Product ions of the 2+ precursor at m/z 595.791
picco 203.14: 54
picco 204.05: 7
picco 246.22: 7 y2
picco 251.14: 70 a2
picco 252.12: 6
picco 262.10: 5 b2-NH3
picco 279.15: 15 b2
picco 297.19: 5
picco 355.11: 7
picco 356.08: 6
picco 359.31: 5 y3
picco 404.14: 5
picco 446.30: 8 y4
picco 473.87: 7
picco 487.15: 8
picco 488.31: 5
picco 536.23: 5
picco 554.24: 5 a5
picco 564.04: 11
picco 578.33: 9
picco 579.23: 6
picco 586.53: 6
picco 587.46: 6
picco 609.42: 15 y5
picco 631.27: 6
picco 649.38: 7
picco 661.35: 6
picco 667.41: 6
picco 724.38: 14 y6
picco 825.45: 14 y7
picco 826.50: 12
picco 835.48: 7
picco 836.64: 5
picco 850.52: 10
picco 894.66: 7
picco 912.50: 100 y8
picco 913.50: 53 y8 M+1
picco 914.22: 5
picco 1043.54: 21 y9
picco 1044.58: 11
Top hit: FMSTDYSLVK [confident, 99%]
Elemental formula: C54H83N11O17S | Theoretical neutral mass: 1189.5689 Da | Explained intensity: 59% | Backbone bonds with an ion: 8 of 9 | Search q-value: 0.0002

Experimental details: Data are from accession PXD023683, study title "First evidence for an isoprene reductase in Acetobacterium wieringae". An anaerobic enrichment culture dominated by Acetobacterium wieringae (with a minor Comamonas sp.) was grown on H2/bicarbonate with or without isoprene to find proteins involved in isoprene reduction to methylbutene. Label-free comparative metaproteomics of replicate cultures from both conditions was combined with metagenome-assembled genomes. The protein sample was treated with trypsin for digestion. Fragmentation was carried out by HCD, with Orbitrap Fusion Lumos as the instrument. Fragment m/z values are accurate only to about 0.5.